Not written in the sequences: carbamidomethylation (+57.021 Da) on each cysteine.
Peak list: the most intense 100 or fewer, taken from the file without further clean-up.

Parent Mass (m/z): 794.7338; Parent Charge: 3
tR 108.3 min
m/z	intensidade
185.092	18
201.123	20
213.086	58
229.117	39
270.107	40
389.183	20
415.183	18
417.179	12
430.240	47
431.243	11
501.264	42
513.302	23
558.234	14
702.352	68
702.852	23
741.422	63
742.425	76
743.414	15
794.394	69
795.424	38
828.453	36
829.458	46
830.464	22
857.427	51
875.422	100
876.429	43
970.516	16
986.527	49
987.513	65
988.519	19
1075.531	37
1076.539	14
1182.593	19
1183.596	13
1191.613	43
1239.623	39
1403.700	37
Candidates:
- IKGDVPSM(+15.99)GLEGPDIDLQGPEAK, high
PTMs: oxidation on M8 | Bond coverage: 6 of 22 | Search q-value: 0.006 | Observed mass: 2381.180 Da
Peak identities:
mz,ion
501.264,y5
857.427,y8
970.516,y9
1182.593,y11
1239.623,y12
513.302,b5
201.123,y2-NH3
1183.596,y11 isotope

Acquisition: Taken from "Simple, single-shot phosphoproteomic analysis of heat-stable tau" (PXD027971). The study covers Macaca mulatta and Rattus norvegicus. Sample conditions: material: dorsolateral prefrontal cortex; time: 7 years of age; age group: young; extract: heat-stable fraction, total lysate (unenriched). Cleaved with trypsin. Acquired on Q Exactive.